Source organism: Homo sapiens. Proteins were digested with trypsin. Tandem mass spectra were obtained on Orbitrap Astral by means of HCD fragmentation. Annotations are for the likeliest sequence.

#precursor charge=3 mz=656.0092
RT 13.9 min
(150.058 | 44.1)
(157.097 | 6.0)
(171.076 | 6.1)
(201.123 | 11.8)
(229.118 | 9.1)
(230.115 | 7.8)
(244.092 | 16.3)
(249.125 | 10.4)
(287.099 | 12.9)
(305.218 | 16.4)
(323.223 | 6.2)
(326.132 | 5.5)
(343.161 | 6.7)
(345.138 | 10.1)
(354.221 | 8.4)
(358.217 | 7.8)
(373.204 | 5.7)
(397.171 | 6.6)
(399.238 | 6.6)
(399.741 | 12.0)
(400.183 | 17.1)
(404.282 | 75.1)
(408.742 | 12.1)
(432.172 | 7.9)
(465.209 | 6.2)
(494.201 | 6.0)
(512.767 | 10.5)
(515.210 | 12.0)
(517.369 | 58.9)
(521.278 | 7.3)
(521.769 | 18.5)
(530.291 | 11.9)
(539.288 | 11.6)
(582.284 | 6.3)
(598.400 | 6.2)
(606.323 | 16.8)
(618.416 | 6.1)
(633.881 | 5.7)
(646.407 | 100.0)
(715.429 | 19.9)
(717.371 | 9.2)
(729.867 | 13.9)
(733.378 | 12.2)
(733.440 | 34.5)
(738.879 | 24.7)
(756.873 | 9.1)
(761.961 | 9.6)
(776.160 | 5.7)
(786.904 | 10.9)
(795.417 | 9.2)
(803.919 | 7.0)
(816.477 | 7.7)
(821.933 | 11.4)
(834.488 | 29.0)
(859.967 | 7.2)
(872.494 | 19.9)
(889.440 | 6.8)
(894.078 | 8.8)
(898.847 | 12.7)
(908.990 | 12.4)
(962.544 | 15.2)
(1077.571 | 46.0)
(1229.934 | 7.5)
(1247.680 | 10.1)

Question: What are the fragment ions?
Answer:
- 150.058: y1
- 157.097: internal GV
- 201.123: internal DL-CO
- 229.118: internal DL
- 230.115: internal TQ
- 244.092: internal QD
- 249.125: y2
- 287.099: internal GND
- 343.161: internal NDL
- 345.138: internal TQD
- 400.183: internal DLGN
- 404.282: b1
- 432.172: internal STQD
- 517.369: b2
- 618.416: a3
- 646.407: b3
- 715.429: b4-H2O
- 733.440: b4
- 816.477: b5-H2O
- 834.488: b5
- 889.440: y9
- 962.544: b6
- 1077.571: b7
- 1247.680: b9

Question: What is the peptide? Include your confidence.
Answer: (tmtpro)-VIESTQDLGNDLAGVM
Reliability: 99%
Other contenders: n/a

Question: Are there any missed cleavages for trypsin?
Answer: Zero missed sites.